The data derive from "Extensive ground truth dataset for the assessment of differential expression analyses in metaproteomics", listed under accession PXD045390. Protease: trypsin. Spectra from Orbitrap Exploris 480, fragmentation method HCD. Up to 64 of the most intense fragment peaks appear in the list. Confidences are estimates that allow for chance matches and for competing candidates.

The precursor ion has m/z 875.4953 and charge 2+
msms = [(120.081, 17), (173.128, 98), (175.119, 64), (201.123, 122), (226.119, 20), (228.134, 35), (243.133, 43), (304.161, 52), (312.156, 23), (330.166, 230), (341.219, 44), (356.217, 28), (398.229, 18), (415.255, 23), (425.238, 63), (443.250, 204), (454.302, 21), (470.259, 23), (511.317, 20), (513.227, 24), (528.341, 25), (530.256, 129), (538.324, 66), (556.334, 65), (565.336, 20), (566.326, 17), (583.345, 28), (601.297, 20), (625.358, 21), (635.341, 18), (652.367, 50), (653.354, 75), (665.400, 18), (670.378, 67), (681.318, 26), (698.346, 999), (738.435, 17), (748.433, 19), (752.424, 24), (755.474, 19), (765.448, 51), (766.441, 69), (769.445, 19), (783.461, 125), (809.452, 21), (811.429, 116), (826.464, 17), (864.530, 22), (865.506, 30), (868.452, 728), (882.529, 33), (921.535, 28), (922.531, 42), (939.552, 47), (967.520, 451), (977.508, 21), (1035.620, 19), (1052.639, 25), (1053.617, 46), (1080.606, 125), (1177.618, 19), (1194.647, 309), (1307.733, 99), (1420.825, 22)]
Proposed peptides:
1. SIELLNLVGIPAPEER, probability 0.99
Molecular formula: C78H132N20O25
Calculated monoisotopic mass: 1748.9672 Da
Error: +5.0 ppm
Backbone bonds with an ion: 13 of 15
Measured neutral mass: 1748.976 Da
Order taken from the database: S1-I2, P13-E14
What each peak is:
m/z 175.119: y1 +R
m/z 304.161: y2 +E
m/z 530.256: y4 +PE
m/z 601.297: y5 +A
m/z 698.346: y6 +P
m/z 811.429: y7 +I
m/z 868.452: y8 +G
m/z 967.520: y9 +V
m/z 1080.606: y10 +L
m/z 1194.647: y11 +N
m/z 1307.733: y12 +L
m/z 1420.825: y13 +L
m/z 201.123: b2 +SI
m/z 330.166: b3 +E
m/z 443.250: b4 +L
m/z 556.334: b5 +L
m/z 670.378: b6 +N
m/z 783.461: b7 +L
m/z 882.529: b8 +V
m/z 939.552: b9 +G
m/z 1052.639: b10 +I
m/z 513.227: y4-NH3
m/z 681.318: y6-NH3
m/z 1177.618: y11-NH3
m/z 312.156: b3-H2O
m/z 425.238: b4-H2O
m/z 538.324: b5-H2O
m/z 652.367: b6-H2O
m/z 653.354: b6-NH3
m/z 765.448: b7-H2O
m/z 766.441: b7-NH3
m/z 865.506: b8-NH3
m/z 921.535: b9-H2O
m/z 922.531: b9-NH3
m/z 173.128: a2
m/z 415.255: a4
m/z 528.341: a5
m/z 228.134: int(LN)
m/z 243.133: int(IE)
m/z 341.219: int(LLN)
m/z 356.217: int(IEL)
m/z 454.302: int(LLNL)
m/z 470.259: int(ELLN)